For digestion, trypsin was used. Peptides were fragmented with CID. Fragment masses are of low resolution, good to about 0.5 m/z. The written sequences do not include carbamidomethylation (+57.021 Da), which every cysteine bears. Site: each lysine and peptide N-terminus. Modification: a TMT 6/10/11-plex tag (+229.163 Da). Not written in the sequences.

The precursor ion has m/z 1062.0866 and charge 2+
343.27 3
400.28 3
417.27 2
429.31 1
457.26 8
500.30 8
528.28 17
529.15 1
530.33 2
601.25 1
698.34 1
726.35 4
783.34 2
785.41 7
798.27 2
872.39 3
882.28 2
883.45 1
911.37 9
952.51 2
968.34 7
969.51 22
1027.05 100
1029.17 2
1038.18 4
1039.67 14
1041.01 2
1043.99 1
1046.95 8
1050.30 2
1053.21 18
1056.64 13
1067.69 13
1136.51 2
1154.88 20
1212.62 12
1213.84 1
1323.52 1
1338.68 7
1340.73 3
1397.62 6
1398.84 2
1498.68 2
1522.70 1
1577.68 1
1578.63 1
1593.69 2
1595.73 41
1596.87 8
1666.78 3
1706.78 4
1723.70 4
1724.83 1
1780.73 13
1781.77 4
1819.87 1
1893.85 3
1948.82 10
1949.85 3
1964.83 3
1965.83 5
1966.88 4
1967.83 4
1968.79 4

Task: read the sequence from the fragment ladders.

Precursor: m/z 1062.0866; charge: 2+; neutral mass: 2122.159 Da.

The y series goes from the C-terminus, and its starting value is water plus a proton (19.018):
y 417.27: +398.25 = an unassigned stretch
y 530.33: +113.06 = L/I
y 785.41: +255.08 = a gap (could be R + V, in either order)
y 872.39: +86.98 = S
y 969.51: +97.12 = P
y 1056.64: +87.13 = S
y 1212.62: +155.98 = a gap (could be R, or G + V, in either order)
y 1340.73: +128.11 = Q
y 1397.62: +56.89 = G
y 1595.73: +198.11 = a gap (could be P + T, or V + V, in either order)
y 1666.78: +71.05 = A
y 1723.70: +56.92 = G
y 1780.73: +57.03 = G
Delta mass, final y ion to intact peptide (MH+): 342.44 = L/I with the terminal +229.16

b ladder, read from the N-terminal end, beginning with a proton (1.007):
b1 343.27: +342.26 = L/I with the terminal +229.16
b2 400.28: +57.01 = G
b3 457.26: +56.98 = G
b4 528.28: +71.02 = A
b6 726.35: +198.07 = a gap (could be P + T, or V + V, in either order)
b7 783.34: +56.99 = G
b8 911.37: +128.03 = Q
b9 968.34: +56.97 = G
b10 1067.69: +99.35 = V
b11 1154.88: +87.19 = S
b13 1338.68: +183.80 = a gap (could be A + L/I, or P + S, in either order)
b 1593.69: +255.01 = a gap (could be R + V, in either order)
b 1948.82: +355.13 = an unassigned stretch
MH+ minus water minus the last b ion: 156.34 = R

The complement of y 417.27 lies 241.92 from b 1948.82: a gap (could be E + L/I, or N + Q, in either order)

Putting the steps together: LGGA[198.07]GQGVSPS[255.01]L[241.92]R. This is not a full sequence. I and L are not distinguished.

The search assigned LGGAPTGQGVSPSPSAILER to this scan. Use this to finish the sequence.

- PT: calculated 198.100, observed 198.07
- PSA: calculated 255.122, observed 255.01
- LE: calculated 242.127, observed 241.92
Peptide mass: 2122.159 Da (calculated).

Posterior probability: 0.99
Ions assigned:
| m/z | ion |
|---|---|
| 417.27 | y3 |
| 530.33 | y4 |
| 785.41 | y7 |
| 872.39 | y8 |
| 969.51 | y9 |
| 1056.64 | y10 |
| 1212.62 | y12 |
| 1340.73 | y13 |
| 1397.62 | y14 |
| 1595.73 | y16 |
| 1666.78 | y17 |
| 1723.70 | y18 |
| 1780.73 | y19 |
| 343.27 | b1 |
| 400.28 | b2 |
| 457.26 | b3 |
| 528.28 | b4 |
| 726.35 | b6 |
| 783.34 | b7 |
| 911.37 | b8 |
| 968.34 | b9 |
| 1067.69 | b10 |
| 1154.88 | b11 |
| 1338.68 | b13 |
| 1593.69 | b16 |
| 1948.82 | b19 |
| 500.30 | a4 |
| 1039.67 | a10 or y10-NH3 |
| 1053.21 | p-H2O++ |
| 529.15 | b4 13C |
| 1596.87 | y16 13C |
| 1724.83 | y18 13C |
| 1781.77 | y19 13C |
| 1949.85 | b19 13C |